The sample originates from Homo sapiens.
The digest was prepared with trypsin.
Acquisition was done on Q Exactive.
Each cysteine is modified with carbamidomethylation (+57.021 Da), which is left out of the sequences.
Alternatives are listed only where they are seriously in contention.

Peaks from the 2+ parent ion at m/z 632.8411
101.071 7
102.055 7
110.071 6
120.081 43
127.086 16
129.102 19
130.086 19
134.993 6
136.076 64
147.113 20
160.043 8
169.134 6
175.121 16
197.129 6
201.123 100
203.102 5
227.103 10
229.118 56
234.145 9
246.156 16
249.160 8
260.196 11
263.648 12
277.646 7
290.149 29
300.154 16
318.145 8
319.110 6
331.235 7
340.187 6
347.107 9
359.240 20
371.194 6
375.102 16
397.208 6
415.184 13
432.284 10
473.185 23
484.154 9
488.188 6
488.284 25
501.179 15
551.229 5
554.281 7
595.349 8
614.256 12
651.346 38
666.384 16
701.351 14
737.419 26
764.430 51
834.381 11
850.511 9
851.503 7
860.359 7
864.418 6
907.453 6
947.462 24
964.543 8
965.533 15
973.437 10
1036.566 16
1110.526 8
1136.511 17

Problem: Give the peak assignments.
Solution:
m/z 129.102: y1-H2O
m/z 130.086: y1-NH3
m/z 136.076: imm(Y)
m/z 147.113: y1
m/z 201.123: a2
m/z 229.118: b2
m/z 260.196: y2
m/z 300.154: b3
m/z 331.235: y3
m/z 371.194: internal-ADLA
m/z 415.184: b4
m/z 432.284: y4
m/z 595.349: y5
m/z 666.384: y6
m/z 737.419: y7
m/z 850.511: y8
m/z 965.533: y9
m/z 1036.566: y10

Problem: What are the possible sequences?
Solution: DLADLAAYTALK
Estimated confidence: 0.99